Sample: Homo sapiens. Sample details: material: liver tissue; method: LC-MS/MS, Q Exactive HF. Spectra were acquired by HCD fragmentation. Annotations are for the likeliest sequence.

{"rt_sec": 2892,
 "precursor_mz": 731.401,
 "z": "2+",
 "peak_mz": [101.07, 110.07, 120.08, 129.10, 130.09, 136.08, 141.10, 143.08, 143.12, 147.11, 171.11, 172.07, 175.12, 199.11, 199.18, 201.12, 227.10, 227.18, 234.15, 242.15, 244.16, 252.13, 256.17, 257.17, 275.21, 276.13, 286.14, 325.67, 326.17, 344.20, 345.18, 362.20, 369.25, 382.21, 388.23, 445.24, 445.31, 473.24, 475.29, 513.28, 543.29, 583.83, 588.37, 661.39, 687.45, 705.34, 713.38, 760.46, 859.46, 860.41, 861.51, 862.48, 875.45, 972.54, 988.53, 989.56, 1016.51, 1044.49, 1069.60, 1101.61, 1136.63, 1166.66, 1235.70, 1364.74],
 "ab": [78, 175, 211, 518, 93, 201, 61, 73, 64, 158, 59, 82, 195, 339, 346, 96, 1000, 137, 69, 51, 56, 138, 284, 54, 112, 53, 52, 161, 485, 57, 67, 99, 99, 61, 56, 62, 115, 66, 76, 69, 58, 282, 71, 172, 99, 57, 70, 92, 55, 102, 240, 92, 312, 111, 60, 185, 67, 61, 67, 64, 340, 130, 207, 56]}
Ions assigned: 147.11 is y(1)+ +K, 275.21 is y(2)+ +K, 445.31 is y(4)+ +GL, 661.39 is y(6)+ +SE, 760.46 is y(7)+ +V, 861.51 is y(8)+ +T, 989.56 is y(9)+ +Q, 1136.63 is y(10)+ +F, 1235.70 is y(11)+ +V, 1364.74 is y(12)+ +E, 227.10 is b(2)+ +PE, 326.17 is b(3)+ +V, 473.24 is b(4)+ +F, 129.10 is y(1)-H2O+, 130.09 is y(1)-NH3+, 972.54 is y(9)-NH3+, 199.11 is a(2)+, 143.12 is int GL-CO, 171.11 is int GL, 201.12 is int TV, 276.13 is int FQ, 101.07 is immonium Q, 120.08 is immonium F
Assignment: PEVFQTVSEGLKK
Estimated confidence: 99%
Mods: none
Formula: C66H108N16O21
Intensity explained: 52%
Bond coverage: 10 of 12
Organism: Homo sapiens